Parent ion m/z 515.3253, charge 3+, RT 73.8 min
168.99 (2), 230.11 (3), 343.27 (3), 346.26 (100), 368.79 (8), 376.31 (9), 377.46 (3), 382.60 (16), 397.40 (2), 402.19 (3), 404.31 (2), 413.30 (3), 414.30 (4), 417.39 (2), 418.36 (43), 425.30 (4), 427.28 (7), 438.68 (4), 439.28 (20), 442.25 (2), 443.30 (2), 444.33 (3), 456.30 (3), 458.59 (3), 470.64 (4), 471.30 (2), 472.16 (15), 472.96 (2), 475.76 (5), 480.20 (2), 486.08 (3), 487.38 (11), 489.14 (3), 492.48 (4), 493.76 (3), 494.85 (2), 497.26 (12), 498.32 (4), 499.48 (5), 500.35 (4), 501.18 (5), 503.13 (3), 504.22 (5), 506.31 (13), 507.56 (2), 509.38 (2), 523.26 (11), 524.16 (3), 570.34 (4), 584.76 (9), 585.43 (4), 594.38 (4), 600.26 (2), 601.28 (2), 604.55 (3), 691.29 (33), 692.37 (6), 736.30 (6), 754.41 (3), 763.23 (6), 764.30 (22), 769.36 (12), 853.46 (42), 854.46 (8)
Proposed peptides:
- (+229.16)-VQLPSVPAFK(+229.16) [99%]
Modified residues: a TMT 6/10/11-plex tag on the N-terminus and a TMT 6/10/11-plex tag on K10
Elemental formula: C68[13C]8H124N14[15N]2O17
Theoretical neutral mass: 1542.9539 Da
Error: +0.1 ppm
Explained intensity: 57%
Organism: Mus musculus
Order not shown by the fragments: V1-L3, P4-S5
Identified fragments:
y4++	346.26
y1	376.31
y1 isotope	377.46
b6-H2O++	418.36
y6++ or b2-H2O	439.28
y2-NH3	506.31
y2	523.26
y2 isotope	524.16
b3	570.34
b9++	584.76
y3	594.38
y4	691.29
y4 isotope	692.37
b5	754.41
b6	853.46
b6 isotope	854.46

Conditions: Organism of origin: Mus musculus. Liver proteomes from male and female mice of 58 Collaborative Cross inbred strains were profiled to study genetic and sex regulation of protein abundance and map protein QTLs. Samples were multiplexed in twelve TMT11plex sets with a pooled reference channel, each fractionated before LC-MS/MS. Conditions of this sample: material: liver; strain: Collaborative Cross inbred strains (mixed); mixed: 10 Collaborative Cross mice of both sexes plus pooled reference channel. enzyme=trypsin. Instrument: Orbitrap Fusion Lumos; fragmentation: CID. Fragment tolerance: 0.5 m/z.